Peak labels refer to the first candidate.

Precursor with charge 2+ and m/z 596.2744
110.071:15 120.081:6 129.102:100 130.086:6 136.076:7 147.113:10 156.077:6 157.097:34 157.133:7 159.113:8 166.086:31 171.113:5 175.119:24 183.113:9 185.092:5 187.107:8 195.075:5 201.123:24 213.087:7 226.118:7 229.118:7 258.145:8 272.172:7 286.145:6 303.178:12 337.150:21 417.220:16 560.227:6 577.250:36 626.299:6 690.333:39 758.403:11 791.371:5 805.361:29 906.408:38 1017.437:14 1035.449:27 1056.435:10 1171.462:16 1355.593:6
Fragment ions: a2 at 129.102, b2 at 157.097, y1 at 175.119, internal VE-CO at 201.123, internal VE at 229.118, a3 at 258.145, y2 at 303.178, y3 at 417.220, y4-NH3 at 560.227, y4 at 577.250, y5 at 690.333, y6 at 805.361, y7 at 906.408, b9 at 1017.437, y8 at 1035.449
What it could be: {"GVETDLC[Carbamidomethyl]NQR": "high"}
Modifications: carbamidomethylation on C7 | Formula: C46H78N16O19S | Theoretical neutral mass: 1190.5350 Da | Bond coverage: 8 of 9 | Observed mass: 1190.534 Da | Residues whose order the peaks leave open: G1-V2

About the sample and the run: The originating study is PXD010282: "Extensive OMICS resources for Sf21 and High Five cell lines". Species in the dataset: Spodoptera frugiperda and Trichoplusia ni. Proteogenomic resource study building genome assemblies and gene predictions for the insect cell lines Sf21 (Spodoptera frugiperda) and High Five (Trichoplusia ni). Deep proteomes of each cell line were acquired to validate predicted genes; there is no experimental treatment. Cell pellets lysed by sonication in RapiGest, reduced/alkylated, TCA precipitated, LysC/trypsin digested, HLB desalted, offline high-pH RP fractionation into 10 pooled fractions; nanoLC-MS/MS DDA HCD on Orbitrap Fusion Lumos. Sample conditions: strain: Sf21; material: cells; extract: tryptic peptides, high pH reversed-phase prefractionated; method: MaxQuant Andromeda peak list, HCD FTMS. Proteolytic enzyme: trypsin. Where isotope peaks gave a fragment's charge, it was converted to its singly charged m/z.